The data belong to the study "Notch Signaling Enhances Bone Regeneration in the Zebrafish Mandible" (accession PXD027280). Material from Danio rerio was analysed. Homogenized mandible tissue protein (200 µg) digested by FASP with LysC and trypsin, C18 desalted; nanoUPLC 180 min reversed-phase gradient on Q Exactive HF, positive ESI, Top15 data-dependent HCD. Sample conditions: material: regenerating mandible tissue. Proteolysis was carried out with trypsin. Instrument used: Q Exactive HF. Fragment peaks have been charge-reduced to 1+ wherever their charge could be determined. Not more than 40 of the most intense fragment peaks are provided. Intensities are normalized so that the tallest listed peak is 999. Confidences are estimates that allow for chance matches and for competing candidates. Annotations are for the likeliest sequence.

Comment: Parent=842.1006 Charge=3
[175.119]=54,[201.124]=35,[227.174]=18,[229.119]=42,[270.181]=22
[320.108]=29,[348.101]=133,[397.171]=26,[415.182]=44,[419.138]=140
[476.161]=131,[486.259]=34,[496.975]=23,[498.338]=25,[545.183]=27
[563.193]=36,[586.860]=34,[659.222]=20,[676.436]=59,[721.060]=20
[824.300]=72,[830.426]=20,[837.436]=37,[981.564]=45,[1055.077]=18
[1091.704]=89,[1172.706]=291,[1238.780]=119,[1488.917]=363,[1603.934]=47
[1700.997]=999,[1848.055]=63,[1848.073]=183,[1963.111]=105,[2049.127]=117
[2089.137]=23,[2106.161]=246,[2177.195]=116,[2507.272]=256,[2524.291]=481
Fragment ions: 175.119 [y1 +R]; 498.338 [y4 +PII]; 1091.704 [y10]; 1238.780 [y11 +F]; 676.436 [y12^2+ +I]; 1488.917 [y13 +H]; 1603.934 [y14 +D]; 1700.997 [y15 +P]; 1848.073 [y16 +F]; 981.564 [y17^2+ +N]; 2049.127 [y18 +S]; 2106.161 [y19 +G]; 2177.195 [y20 +A]; 348.101 [b3 +C(pyrocam)GF]; 419.138 [b4 +A]; 476.161 [b5 +G]; 563.193 [b6 +S]; 824.300 [b8 +NF]; 2089.137 [y19-NH3]; 545.183 [b6-H2O]; 659.222 [b7-H2O]; 320.108 [a3]; 2524.291 [p]; 227.174 [int(II)]; 270.181 [int(LVG)]
Possible identities:
- C(pyrocam)GFAGSNFPDHIFPALVGRPIIR 0.70
Neutral mass: 2523.280 Da